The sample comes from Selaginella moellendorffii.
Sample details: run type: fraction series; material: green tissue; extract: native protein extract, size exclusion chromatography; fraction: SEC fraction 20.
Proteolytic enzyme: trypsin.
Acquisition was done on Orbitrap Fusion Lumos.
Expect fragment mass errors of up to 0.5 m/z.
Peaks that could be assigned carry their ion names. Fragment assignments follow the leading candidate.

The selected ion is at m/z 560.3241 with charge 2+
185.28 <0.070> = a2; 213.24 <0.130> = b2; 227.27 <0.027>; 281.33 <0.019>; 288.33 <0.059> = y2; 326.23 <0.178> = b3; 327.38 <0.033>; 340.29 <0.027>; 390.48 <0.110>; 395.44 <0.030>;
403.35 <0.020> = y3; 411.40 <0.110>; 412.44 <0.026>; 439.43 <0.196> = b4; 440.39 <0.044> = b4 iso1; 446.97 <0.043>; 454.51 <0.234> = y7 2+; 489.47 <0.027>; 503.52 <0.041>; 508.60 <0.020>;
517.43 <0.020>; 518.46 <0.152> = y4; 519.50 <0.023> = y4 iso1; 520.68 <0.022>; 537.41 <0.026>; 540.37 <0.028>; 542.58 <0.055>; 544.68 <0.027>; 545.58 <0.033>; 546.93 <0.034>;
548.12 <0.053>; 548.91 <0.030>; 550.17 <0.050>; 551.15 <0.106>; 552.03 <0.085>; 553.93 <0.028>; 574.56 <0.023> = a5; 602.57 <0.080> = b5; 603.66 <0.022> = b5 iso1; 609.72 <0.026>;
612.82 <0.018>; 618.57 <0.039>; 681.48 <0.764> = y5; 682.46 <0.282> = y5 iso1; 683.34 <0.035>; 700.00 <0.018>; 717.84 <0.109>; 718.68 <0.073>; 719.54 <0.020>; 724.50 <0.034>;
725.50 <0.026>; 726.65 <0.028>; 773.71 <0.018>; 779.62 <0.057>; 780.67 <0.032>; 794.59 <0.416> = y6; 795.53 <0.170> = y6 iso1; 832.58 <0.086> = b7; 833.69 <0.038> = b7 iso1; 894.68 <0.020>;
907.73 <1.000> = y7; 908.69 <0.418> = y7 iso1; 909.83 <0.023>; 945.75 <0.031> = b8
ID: LVLLYDDLR [99%]
Modifications: none; Theoretical neutral mass: 1118.6336 Da; Precursor error: +0.1 ppm; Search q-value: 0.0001; Observed mass: 1118.634 Da; Stretches of unproven order: L1-V2